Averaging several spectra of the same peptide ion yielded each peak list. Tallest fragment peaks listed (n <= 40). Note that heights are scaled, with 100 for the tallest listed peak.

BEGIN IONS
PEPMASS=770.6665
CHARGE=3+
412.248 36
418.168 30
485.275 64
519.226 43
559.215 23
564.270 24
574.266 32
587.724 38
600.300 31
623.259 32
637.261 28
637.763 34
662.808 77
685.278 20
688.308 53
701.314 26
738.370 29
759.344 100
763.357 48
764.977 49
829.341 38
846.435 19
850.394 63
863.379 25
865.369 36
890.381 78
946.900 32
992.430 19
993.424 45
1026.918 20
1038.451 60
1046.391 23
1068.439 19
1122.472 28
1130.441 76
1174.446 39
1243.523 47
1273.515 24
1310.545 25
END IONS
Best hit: KEC(cam)PNAEC(cam)GAGVFMANHFDR (prob. 0.99)
Modified residues: carbamidomethylation on C3 and carbamidomethylation on C8; Formula: C96H144N30O31S3; Matched intensity: 45%; Cleavages seen: 11 of 19
Fragment annotation: 574.266: y4, 688.308: y5 +N, 759.344: y6 +A, 890.381: y7 +M, 519.226: y8 2+ +F, 946.900: y17 2+, 1026.918: y18 2+ +C(cam), 418.168: b3 +KEC(cam), 829.341: b7, 1046.391: b9 +C(cam)G, 559.215: b10 2+ +A, 1174.446: b11 +G, 587.724: b11 2+, 1273.515: b12 +V, 637.261: b12 2+, 764.977: precursor-NH3 3+, 637.763: b12 2+ isotope

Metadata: The analysed material came from Zea mays. Fragmentation was done with CID.